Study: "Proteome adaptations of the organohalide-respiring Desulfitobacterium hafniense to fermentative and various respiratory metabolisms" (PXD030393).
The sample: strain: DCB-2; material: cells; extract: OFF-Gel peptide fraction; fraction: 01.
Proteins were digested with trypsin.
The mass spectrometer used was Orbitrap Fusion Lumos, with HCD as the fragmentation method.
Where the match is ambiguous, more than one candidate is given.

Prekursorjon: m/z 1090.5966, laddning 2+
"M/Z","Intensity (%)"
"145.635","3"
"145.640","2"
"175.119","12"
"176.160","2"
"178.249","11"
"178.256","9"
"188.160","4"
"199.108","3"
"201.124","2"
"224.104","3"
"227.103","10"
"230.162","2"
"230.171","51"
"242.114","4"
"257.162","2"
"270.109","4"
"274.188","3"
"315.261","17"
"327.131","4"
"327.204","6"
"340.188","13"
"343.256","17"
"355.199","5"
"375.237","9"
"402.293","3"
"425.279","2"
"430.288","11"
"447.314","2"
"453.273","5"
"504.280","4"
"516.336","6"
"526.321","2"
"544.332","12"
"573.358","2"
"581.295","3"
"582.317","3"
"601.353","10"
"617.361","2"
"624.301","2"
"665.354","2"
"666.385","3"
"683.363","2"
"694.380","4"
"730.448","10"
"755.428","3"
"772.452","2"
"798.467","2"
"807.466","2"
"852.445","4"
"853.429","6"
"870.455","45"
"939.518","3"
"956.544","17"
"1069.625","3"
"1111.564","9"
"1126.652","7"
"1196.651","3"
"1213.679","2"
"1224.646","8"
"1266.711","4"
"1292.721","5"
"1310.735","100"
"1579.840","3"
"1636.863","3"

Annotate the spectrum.
175.119 → y1
274.188 → y2
375.237 → y3
504.280 → y4
617.361 → y5
730.448 → y6
956.544 → y8
1069.625 → y9
1126.652 → y10
1213.679 → y11
1310.735 → y12
1579.840 → y15
1636.863 → y16
343.256 → b1
430.288 → b2
544.332 → b3
601.353 → b4
755.428 → b6
870.455 → b7
1111.564 → b10
1224.646 → b11
257.162 → y2-NH3
939.518 → y8-NH3
1196.651 → y11-NH3
1292.721 → y12-H2O
526.321 → b3-H2O
852.445 → b7-H2O
853.429 → b7-NH3
315.261 → a1
402.293 → a2
516.336 → a3
573.358 → a4
199.108 → int PE-CO
201.124 → int TV
224.104 → int PSG-H2O
227.103 → int PE
242.114 → int PSG
270.109 → int PGD
327.131 → int GPGD
340.188 → int LPE
355.199 → int PSGL
453.273 → int LPEL
581.295 → int PSGLPE
582.317 → int PELIE
683.363 → int PELIET
230.171 → tag ion

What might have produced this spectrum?
[TMT6plex]-ISNGPGDPSGLPELIETVR
Certainty: confident

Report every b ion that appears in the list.
b1, b2, b3, b4, b6, b7, b10 and b11.

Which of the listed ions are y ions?
y1, y2, y3, y4, y5, y6, y8, y9, y10, y11, y12, y15 and y16.

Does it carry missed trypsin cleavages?
No missed sites.

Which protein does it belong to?
Carbamoyl phosphate synthase small chain (carA, B8FT11), residues 225 to 243.